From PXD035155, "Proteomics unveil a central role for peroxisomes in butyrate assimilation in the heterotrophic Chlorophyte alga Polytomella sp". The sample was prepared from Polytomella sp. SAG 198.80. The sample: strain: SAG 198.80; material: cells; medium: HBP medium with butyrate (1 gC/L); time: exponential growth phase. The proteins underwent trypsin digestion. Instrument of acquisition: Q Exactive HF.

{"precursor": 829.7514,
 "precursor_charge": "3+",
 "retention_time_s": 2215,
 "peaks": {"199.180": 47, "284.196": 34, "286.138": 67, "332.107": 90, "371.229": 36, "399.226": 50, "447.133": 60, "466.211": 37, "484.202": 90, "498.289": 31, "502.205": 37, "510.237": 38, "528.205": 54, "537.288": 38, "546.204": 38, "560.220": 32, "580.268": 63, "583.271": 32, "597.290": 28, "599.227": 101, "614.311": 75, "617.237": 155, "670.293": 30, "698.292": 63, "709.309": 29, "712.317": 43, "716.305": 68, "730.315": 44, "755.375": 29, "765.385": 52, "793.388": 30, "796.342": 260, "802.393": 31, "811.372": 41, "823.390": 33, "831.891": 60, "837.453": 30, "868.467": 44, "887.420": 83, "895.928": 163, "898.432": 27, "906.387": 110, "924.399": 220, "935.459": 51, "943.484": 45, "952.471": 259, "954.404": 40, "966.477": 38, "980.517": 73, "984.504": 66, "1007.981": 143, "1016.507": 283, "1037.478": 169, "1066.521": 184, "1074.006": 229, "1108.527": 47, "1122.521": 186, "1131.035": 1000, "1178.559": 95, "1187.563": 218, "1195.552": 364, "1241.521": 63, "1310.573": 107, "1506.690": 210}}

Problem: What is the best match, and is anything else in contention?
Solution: LLNDQLQRPVDSALQSEFEER
Confidence in the match: 99%

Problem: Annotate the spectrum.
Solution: 580.268 y4; 709.309 y5; 796.342 y6; 924.399 y7; 1037.478 y8; 1108.527 y9; 1195.552 y10; 1310.573 y11; 1506.690 y13; 831.891 y14(2+); 895.928 y15(2+); 952.471 y16(2+); 1016.507 y17(2+); 1074.006 y18(2+); 1131.035 y19(2+); 1187.563 y20(2+); 906.387 y7-H2O; 510.237 y8-H2O(2+); 823.390 y14-NH3(2+); 887.420 y15-NH3(2+); 1007.981 y17-NH3(2+); 1122.521 y19-NH3(2+); 1178.559 y20-H2O(2+); 837.453 b15-H2O(2+); 199.180 a2